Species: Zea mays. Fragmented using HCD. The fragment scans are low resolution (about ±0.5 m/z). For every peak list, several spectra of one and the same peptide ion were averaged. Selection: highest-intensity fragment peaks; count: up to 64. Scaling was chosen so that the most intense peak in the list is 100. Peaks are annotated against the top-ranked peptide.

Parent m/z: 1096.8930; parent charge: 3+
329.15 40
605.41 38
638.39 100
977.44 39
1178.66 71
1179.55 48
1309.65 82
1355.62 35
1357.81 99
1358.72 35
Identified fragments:
638.39 → y5
1178.66 → y10
1309.65 → y11 +M
1179.55 → y10+i
Putative IDs:
1) VIDALPVTAHPM[Oxidation]TQFTAGIMALQVESEFQK - 55%
2) something else - 45%